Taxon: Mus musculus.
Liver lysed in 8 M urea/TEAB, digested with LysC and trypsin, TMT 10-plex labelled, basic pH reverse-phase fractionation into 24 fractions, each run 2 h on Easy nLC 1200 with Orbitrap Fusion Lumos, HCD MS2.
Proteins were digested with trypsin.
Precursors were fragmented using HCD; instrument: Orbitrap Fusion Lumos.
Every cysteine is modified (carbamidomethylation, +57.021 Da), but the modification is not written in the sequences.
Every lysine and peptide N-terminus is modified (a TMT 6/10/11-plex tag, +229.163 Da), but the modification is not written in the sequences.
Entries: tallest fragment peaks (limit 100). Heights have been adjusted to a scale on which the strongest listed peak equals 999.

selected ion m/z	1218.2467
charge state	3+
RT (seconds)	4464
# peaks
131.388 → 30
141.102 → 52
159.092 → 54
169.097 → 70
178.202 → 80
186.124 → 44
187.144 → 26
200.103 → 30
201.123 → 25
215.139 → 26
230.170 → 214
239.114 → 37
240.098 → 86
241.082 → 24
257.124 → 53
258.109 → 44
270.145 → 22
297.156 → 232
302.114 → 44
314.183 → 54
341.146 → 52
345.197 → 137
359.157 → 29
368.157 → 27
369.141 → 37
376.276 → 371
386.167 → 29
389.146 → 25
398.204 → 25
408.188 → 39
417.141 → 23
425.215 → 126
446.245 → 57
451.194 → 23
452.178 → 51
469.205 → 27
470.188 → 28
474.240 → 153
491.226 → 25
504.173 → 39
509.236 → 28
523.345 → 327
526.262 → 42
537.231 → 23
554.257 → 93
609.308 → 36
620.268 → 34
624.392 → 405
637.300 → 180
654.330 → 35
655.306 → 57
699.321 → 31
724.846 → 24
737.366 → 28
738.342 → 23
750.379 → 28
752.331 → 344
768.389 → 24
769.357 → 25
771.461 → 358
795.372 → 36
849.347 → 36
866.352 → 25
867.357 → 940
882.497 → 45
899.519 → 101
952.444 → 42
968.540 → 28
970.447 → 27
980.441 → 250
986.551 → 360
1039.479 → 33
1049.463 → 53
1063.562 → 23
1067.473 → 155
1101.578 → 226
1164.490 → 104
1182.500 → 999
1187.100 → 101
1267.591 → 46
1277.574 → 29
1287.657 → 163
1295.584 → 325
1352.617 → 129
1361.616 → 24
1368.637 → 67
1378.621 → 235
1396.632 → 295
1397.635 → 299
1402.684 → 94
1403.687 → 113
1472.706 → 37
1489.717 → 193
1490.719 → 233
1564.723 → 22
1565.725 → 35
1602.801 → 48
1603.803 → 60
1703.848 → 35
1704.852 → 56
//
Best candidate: DEYDDLSDLTPAQQETLSDWDSQFTFK (99%)
Formula: C156[13C]8H240N34[15N]2O58
Calculated monoisotopic mass: 3651.7146 Da
Error: +1.0 ppm
Intensity explained: 89%
Observed mass: 3651.718 Da
Peaks accounted for: 141.102 -> PA-CO internal, 159.092 -> imm(W), 169.097 -> PA internal, 187.144 -> LT-CO internal, 200.103 -> AQ internal, 201.123 -> LS internal, 215.139 -> LT internal, 230.170 -> cleaved tag, 240.098 -> QE-H2O internal, 257.124 -> QQ internal, 258.109 -> QE internal, 270.145 -> TPA internal, 297.156 -> PAQ internal, 302.114 -> DW internal, 341.146 -> QET-H2O internal, 345.197 -> b1, 359.157 -> QET internal, 368.157 -> QQE-H2O internal, 376.276 -> y1, 386.167 -> QQE internal, 389.146 -> SDW internal, 398.204 -> TPAQ internal, 417.141 -> DWD internal, 425.215 -> PAQQ internal, 446.245 -> a2, 474.240 -> b2, 504.173 -> SDWD internal, 523.345 -> y2, 554.257 -> PAQQE internal, 609.308 -> a3, 624.392 -> y3, 637.300 -> b3, 655.306 -> PAQQET internal, 752.331 -> b4, 771.461 -> y4, 849.347 -> b5-H2O, 867.357 -> b5, 882.497 -> y5-NH3, 899.519 -> y5, 952.444 -> a6, 968.540 -> y6-H2O, 980.441 -> b6, 986.551 -> y6, 1039.479 -> a7, 1049.463 -> b7-H2O, 1067.473 -> b7, 1101.578 -> y7, 1164.490 -> b8-H2O, 1182.500 -> b8, 1267.591 -> a9, 1277.574 -> b9-H2O, 1287.657 -> y8, 1295.584 -> b9, 1368.637 -> a10, 1378.621 -> b10-H2O, 1396.632 -> b10, 1397.635 -> b10 iso1, 1402.684 -> y9, 1403.687 -> y9 iso1, 1489.717 -> y10, 1490.719 -> y10 iso1, 1564.723 -> b12, 1565.725 -> b12 iso1, 1602.801 -> y11, 1603.803 -> y11 iso1, 1703.848 -> y12, 1704.852 -> y12 iso1